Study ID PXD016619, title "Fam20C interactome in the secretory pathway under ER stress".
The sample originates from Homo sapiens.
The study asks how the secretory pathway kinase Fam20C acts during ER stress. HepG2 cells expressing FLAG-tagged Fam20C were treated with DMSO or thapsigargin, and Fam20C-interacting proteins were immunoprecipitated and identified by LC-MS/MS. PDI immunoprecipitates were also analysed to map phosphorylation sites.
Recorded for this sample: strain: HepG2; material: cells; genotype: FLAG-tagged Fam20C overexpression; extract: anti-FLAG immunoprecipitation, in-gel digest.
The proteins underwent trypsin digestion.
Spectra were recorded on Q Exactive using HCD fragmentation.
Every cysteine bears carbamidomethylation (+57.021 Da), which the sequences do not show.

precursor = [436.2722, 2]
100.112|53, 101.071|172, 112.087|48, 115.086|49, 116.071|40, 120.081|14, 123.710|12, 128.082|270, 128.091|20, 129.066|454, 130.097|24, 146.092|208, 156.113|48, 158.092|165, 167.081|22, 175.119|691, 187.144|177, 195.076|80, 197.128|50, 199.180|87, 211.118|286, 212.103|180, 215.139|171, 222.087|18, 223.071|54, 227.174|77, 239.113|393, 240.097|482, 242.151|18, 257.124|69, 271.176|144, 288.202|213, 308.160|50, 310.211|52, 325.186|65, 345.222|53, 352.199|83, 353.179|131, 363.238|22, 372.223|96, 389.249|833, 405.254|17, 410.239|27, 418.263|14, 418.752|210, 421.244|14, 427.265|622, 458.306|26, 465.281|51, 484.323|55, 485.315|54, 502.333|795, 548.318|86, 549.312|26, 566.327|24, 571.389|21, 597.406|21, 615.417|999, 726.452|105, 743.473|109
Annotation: {"175.119": "y1", "288.202": "y2", "389.249": "y3", "502.333": "y4", "615.417": "y5", "743.473": "y6", "257.124": "b2", "158.092": "y1-NH3", "271.176": "y2-NH3", "372.223": "y3-NH3", "484.323": "y4-H2O", "597.406": "y5-H2O", "726.452": "y6-NH3", "363.238": "y6-H2O++", "239.113": "b2-H2O", "240.097": "b2-NH3", "352.199": "b3-H2O", "353.179": "b3-NH3", "465.281": "b4-H2O", "566.327": "b5-H2O", "101.071": "a1", "427.265": "precursor-H2O++", "187.144": "internal LT-CO", "197.128": "internal LT-H2O", "199.180": "internal LL-CO", "215.139": "internal LT", "227.174": "internal LL", "242.151": "internal QL", "112.087": "immonium R-NH3"}
Call: QQLLTLR
How sure: confident, 99%
Modified residues: none; Theoretical neutral mass: 870.5287 Da; Intensity explained: 73%; Neutral mass: 870.530 Da; Order not shown by the fragments: none